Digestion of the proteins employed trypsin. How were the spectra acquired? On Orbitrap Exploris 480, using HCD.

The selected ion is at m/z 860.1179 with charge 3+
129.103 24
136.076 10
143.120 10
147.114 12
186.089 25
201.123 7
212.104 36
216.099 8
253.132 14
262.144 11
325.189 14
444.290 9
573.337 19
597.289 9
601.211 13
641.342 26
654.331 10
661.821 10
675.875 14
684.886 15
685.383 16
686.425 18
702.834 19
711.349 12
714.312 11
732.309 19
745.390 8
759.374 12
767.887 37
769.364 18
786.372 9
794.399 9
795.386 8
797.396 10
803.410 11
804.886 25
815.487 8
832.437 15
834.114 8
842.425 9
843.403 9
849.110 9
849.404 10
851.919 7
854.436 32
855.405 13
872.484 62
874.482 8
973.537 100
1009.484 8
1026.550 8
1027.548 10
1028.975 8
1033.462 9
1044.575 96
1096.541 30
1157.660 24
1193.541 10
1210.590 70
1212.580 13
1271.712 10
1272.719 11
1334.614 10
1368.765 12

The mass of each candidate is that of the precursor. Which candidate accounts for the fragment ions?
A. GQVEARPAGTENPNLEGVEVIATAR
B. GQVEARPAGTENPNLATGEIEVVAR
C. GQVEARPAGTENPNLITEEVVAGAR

B. The b and y ion matches total 12 for A, 18 for B and 12 for C.

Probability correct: 99%
Marked peaks: 186.089 [b2], 212.104 [int NP], 325.189 [int PNL], 444.290 [y4], 573.337 [y5], 597.289 [b12-NH3(2+)], 641.342 [b6], 654.331 [b13(2+)], 675.875 [y13-H2O(2+)], 684.886 [y13(2+)], 685.383 [y13(2+) isotope], 686.425 [y6], 702.834 [b14-NH3(2+)], 711.349 [b14(2+)], 759.374 [b15-NH3(2+)], 767.887 [b15(2+)], 794.399 [b16-H2O(2+)], 803.410 [b16(2+)], 854.436 [precursor-NH3(3+)], 872.484 [y8], 973.537 [y9], 1026.550 [y10-H2O], 1027.548 [y10-NH3], 1044.575 [y10], 1096.541 [b11], 1157.660 [y11], 1210.590 [b12], 1271.712 [y12], 1272.719 [y12 isotope], 1368.765 [y13]